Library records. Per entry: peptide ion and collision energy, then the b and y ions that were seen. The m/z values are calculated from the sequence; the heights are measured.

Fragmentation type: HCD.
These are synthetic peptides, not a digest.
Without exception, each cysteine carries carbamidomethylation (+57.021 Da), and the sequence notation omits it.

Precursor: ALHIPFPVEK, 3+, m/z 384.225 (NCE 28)
147.113|9 <y1+>
185.128|1 <b2+>
218.139|2 <b4++>
236.642|37 <y4++>
266.666|9 <b5++>
276.155|31 <y2+>
322.187|40 <b3+>
340.200|1 <b6++>
358.703|1 <y6++>
375.224|23 <y3+>
388.726|1 <b7++>
435.271|38 <b4+>
472.277|100 <y4+>
483.774|1 <y8++>
532.324|25 <b5+>
540.316|1 <y9++>
619.345|2 <y5+>
679.393|8 <b6+>
716.398|4 <y6+>
829.482|1 <y7+>

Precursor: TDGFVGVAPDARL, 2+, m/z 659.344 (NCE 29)
132.102|1 <y1+>
217.082|17 <b2+>
274.103|43 <b3+>
288.203|2 <y2+>
321.682|1 <y6++>
359.240|40 <y3+>
371.216|1 <y7++>
421.172|33 <b4+>
449.261|1 <y9++>
474.267|2 <y4+>
520.240|9 <b5+>
571.320|32 <y5+>
577.262|5 <b6+>
593.796|1 <b12++>
642.357|50 <y6+>
676.330|3 <b7+>
741.425|13 <y7+>
747.367|1 <b8+>
798.447|100 <y8+>
897.515|38 <y9+>
1044.584|2 <y10+>
1101.605|5 <y11+>
1186.585|1 <b12+>
1216.632|1 <y12+>

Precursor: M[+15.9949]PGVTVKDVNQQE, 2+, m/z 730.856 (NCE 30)
148.060|41 <y1+>
245.095|100 <b2+>
276.119|59 <y2+>
302.117|29 <b3+>
401.185|68 <b4+>
404.178|15 <y3+>
502.233|22 <b5+>
529.271|11 <b10++>
593.300|34 <b11++>
601.301|27 <b6+>
657.330|34 <b12++>
657.338|34 <y12++>
844.423|12 <b8+>
860.411|40 <y7+>
943.492|39 <b9+>
959.479|20 <y8+>
1057.535|17 <b10+>
1060.527|69 <y9+>
1185.593|25 <b11+>
1216.617|29 <y11+>

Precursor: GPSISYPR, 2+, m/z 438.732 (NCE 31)
155.081|34 <b2+>
175.119|37 <y1+>
242.114|26 <b3+>
272.172|15 <y2+>
355.198|2 <b4+>
410.222|13 <y7++>
435.235|16 <y3+>
522.267|100 <y4+>
635.351|41 <y5+>
702.346|10 <b7+>
722.383|87 <y6+>

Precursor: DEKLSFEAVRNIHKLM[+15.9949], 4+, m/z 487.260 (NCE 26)
166.053|12 <y1+>
245.077|15 <b2+>
272.649|4 <y4++>
279.137|5 <y2+>
287.148|2 <b5++>
329.191|1 <y5++>
360.682|3 <b6++>
366.546|20 <y9+++>
373.172|3 <b3+>
407.232|11 <y3+>
409.561|11 <y10+++>
425.203|6 <b7++>
458.583|14 <y11+++>
460.722|1 <b8++>
464.263|6 <y7++>
468.249|9 <b12+++>
486.256|7 <b4+>
487.594|27 <y12+++>
513.797|22 <y8++>
513.935|4 <b13+++>
525.289|25 <y13+++>
544.291|11 <y4+>
549.316|100 <y9++>
567.987|56 <y14+++>
573.288|23 <b5+>
588.306|4 <b10++>
611.001|4 <y15+++>
613.837|66 <y10++>
645.328|6 <b11++>
687.372|14 <y11++>
701.870|3 <b12++>
720.356|13 <b6+>
730.888|12 <y12++>
787.430|4 <y13++>
849.399|4 <b7+>

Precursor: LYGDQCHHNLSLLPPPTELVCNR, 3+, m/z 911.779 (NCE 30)
175.119|3 <y1+>
277.155|4 <b2+>
449.193|2 <y3+>
449.203|2 <b4+>
494.748|18 <y8++>
543.274|88 <y9++>
548.261|6 <y4+>
563.230|14 <b9++>
591.800|78 <y10++>
619.772|20 <b10++>
661.345|8 <y5+>
663.288|40 <b11++>
719.830|23 <b12++>
776.372|13 <b13++>
790.388|7 <y6+>
874.351|4 <b7+>
891.435|13 <y7+>
988.488|41 <y8+>
1011.410|9 <b8+>
1085.541|45 <y9+>
1125.453|7 <b9+>
1182.594|100 <y10+>
1238.537|6 <b10+>
1295.678|4 <y11+>
1325.569|4 <b11+>
1438.653|9 <b12+>
1551.737|16 <b13+>

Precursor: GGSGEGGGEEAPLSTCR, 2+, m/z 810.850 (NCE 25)
115.050|1 <b2+>
175.119|3 <y1+>
202.082|2 <b3+>
259.104|2 <b4+>
335.150|7 <y2+>
388.146|11 <b5+>
436.197|13 <y3+>
445.168|4 <b6+>
502.189|3 <b7+>
523.229|23 <y4+>
559.211|3 <b8+>
560.259|1 <y10++>
588.769|1 <y11++>
617.280|3 <y12++>
636.313|4 <y5+>
681.801|4 <y13++>
688.253|7 <b9+>
710.312|9 <y14++>
733.366|100 <y6+>
753.828|8 <y15++>
782.339|1 <y16++>
804.403|36 <y7+>
817.296|11 <b10+>
888.333|25 <b11+>
933.446|23 <y8+>
985.386|1 <b12+>
1062.488|8 <y9+>
1098.470|6 <b13+>
1119.510|13 <y10+>
1176.531|15 <y11+>
1185.502|2 <b14+>
1233.553|31 <y12+>
1286.550|1 <b15+>
1362.595|2 <y13+>
1419.617|1 <y14+>
1446.580|1 <b16+>

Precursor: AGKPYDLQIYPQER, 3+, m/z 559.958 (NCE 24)
129.066|1 <b2+>
175.119|1 <y1+>
216.614|1 <y3++>
257.161|5 <b3+>
265.140|21 <y4++>
304.162|1 <y2+>
316.656|2 <b6++>
346.672|19 <y5++>
354.214|1 <b4+>
373.198|8 <b7++>
403.214|2 <y6++>
432.220|3 <y3+>
437.227|23 <b8++>
467.243|2 <y7++>
493.769|9 <b9++>
517.277|1 <b5+>
523.785|1 <y8++>
529.273|100 <y4+>
575.301|1 <b10++>
632.304|18 <b6+>
692.336|54 <y5+>
711.357|1 <y11++>
745.388|16 <b7+>
775.404|1 <y12++>
803.915|1 <y13++>
805.420|34 <y6+>
873.446|33 <b8+>
933.479|3 <y7+>
986.531|18 <b9+>
1149.594|2 <b10+>
1161.590|1 <y9+>